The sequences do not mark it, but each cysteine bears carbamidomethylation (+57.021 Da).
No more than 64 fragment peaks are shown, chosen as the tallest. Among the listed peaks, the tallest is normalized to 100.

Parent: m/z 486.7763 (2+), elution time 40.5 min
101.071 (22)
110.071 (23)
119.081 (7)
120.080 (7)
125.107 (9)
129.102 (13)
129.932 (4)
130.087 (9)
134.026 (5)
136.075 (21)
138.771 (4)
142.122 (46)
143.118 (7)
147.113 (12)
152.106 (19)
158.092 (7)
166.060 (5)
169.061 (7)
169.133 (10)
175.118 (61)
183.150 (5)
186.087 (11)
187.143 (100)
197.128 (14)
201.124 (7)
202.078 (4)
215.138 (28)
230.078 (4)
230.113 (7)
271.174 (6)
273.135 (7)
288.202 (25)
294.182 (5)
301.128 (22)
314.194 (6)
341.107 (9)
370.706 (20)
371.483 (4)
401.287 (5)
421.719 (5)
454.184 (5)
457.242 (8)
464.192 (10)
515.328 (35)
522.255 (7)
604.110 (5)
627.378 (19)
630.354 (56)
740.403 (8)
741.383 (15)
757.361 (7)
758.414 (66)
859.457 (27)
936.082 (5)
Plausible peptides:
1. LTQDNLIR (confident, 99%)
Elemental formula: C41H73N13O14; Theoretical neutral mass: 971.5400 Da; Bonds covered: 7 of 7; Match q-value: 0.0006; Observed mass: 971.538 Da; Order not shown by the fragments: none
Annotated peaks: immonium Q at 101.07 | y1-17 at 158.09 | y1 at 175.12 | a2 at 187.14 | b2-18 at 197.13 | b2 at 215.14 | int. DN at 230.08 | int. TQ at 230.11 | y2-17 at 271.17 | y2 at 288.20 | y6-18^2 at 370.71 | y3 at 401.29 | y7-17^2 at 421.72 | y4 at 515.33 | y5 at 630.35 | y6-18 at 740.40 | y6-17 at 741.38 | y6 at 758.41 | y7 at 859.46

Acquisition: Protease used: trypsin. Setup: Q Exactive, HCD.